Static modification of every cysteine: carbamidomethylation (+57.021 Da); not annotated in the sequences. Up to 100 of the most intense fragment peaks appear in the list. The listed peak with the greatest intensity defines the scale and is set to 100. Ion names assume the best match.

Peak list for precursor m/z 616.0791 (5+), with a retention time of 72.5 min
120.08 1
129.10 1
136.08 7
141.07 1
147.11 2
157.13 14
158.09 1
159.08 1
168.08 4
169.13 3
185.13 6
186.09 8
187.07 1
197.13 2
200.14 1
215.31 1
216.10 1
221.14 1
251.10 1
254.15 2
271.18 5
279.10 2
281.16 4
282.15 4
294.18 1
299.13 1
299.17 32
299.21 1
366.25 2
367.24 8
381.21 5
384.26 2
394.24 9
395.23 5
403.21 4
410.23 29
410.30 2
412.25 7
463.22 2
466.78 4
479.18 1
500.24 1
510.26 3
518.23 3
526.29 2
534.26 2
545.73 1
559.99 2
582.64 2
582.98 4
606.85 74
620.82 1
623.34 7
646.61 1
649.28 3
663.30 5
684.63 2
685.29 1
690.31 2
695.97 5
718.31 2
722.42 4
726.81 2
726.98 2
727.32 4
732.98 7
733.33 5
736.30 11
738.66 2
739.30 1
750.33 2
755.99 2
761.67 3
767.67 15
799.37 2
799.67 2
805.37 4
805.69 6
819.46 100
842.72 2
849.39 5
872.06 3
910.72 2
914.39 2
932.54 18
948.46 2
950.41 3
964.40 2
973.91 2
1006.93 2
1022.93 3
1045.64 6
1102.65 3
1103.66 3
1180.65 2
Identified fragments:
403.21 y3
518.23 y4
649.28 y5
736.30 y6
849.39 y7
948.46 y8
695.97 y18+++
738.66 y19+++
767.67 y20+++
805.37 y21+++
872.06 y23+++
185.13 b2
463.22 b4
534.26 b5
663.30 b6
158.09 y1-NH3
251.10 y4-NH3++
1006.93 b18-NH3++
157.13 a2
136.08 imm. Y
Best hit: ALYDAELSQMQTHISDTSVVLSMDNNR plus a calcium ion in place of two protons (+37.947 Da), site not determined
Match probability: 90%

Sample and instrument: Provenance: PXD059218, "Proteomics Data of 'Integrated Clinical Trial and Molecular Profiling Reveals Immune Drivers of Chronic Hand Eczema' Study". Biological source: Homo sapiens. Enzyme used for proteolysis: trypsin. The mass spectrometer used was Orbitrap Exploris 480, with HCD as the fragmentation method.